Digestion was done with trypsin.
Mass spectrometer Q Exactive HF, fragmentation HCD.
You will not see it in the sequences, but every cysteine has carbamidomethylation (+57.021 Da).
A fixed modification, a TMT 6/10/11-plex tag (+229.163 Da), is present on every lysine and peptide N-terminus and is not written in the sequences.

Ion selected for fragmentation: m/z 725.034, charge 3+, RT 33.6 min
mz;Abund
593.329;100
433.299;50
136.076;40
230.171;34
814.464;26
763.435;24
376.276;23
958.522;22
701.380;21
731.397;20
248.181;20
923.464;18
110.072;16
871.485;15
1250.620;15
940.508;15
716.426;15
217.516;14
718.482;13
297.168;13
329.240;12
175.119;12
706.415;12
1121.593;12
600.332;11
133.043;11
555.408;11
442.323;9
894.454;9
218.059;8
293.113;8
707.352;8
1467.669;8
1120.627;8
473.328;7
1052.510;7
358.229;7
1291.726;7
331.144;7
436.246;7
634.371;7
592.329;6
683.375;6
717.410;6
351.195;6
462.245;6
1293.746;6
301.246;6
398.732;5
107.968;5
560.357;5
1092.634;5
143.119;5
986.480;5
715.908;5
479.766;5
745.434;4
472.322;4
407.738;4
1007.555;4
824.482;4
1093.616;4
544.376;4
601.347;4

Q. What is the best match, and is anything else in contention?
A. NQQTLGSYECGICGK - secure

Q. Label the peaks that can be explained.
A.
| m/z | ion |
|---|---|
| 593.329 | y3 |
| 433.299 | y2 |
| 136.076 | Y immonium |
| 230.171 | intact tag |
| 814.464 | b5 |
| 763.435 | y5 |
| 376.276 | y1 |
| 958.522 | b7 |
| 701.380 | b4 |
| 923.464 | y6 |
| 871.485 | b6 |
| 1250.620 | b9 |
| 940.508 | b7-H2O |
| 297.168 | y3++ |
| 706.415 | y4 |
| 600.332 | b3 |
| 133.043 | C(cam) immonium |
| 218.059 | internal CG |
| 293.113 | internal YE |
| 1467.669 | b11 |
| 1052.510 | y7 |
| 331.144 | internal CGI |
| 683.375 | b4-H2O |